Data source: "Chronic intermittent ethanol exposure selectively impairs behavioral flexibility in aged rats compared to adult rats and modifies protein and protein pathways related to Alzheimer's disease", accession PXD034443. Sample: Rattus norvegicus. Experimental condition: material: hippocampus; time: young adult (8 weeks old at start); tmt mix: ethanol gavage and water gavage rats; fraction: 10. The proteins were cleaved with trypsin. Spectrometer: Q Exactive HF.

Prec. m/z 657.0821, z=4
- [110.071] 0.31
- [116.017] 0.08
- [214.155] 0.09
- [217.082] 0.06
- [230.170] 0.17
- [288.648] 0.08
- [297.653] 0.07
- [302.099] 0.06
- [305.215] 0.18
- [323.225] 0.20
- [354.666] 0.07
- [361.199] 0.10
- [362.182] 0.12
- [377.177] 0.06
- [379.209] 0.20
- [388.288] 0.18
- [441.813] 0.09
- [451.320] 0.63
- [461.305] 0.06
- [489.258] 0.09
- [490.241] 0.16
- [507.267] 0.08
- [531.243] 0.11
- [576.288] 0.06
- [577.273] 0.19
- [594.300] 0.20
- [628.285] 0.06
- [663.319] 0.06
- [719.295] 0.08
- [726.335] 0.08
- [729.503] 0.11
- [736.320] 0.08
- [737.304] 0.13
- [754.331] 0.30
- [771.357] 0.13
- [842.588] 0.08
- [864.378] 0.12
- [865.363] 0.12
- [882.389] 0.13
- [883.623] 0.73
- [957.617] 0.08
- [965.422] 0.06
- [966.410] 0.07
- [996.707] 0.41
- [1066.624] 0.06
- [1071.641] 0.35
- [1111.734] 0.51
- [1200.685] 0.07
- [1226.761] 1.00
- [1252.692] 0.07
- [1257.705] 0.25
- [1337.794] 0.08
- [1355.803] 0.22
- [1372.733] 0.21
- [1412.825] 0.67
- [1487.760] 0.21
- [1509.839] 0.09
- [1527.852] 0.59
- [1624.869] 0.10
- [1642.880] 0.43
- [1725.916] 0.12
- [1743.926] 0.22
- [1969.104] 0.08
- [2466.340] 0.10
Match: QLHQSC[Carbamidomethyl]QTDDGEDDLK[TMTpro]K[TMTpro]
Match probability: 99%
Not ruled out: nothing close
Formula: C96[13C]14H179N27[15N]4O40S; Theoretical neutral mass: 2624.2997 Da; Error: -0.2 ppm; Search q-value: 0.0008; Protein match: COP9 signalosome complex subunit 2 (Cops2, P61203); Protein positions: 174-190
Peak identities: immonium H = 110.071, a2 = 214.155, TD internal = 217.082, b5-H2O^2 = 288.648, b5^2 = 297.653, DGE internal = 302.099, tag ion = 305.215, b3-H2O = 361.199, b3-NH3 = 362.182, b3 = 379.209, y1 = 451.320, b4-H2O = 489.258, b4-NH3 = 490.241, b4 = 507.267, b5-H2O = 576.288, b5-NH3 = 577.273, b5 = 594.300, a6 = 726.335, b6-H2O = 736.320, b6-NH3 = 737.304, b6 = 754.331, b7-H2O = 864.378, b7-NH3 = 865.363, b7 = 882.389, y2 = 883.623, b8-H2O = 965.422, b8-NH3 = 966.410, y3 = 996.707, y4 = 1111.734, y5 = 1226.761, y6-H2O = 1337.794, y6 = 1355.803, y7 = 1412.825, y8-H2O = 1509.839, y8 = 1527.852, y9-H2O = 1624.869, y9 = 1642.880, y10-H2O = 1725.916, y10 = 1743.926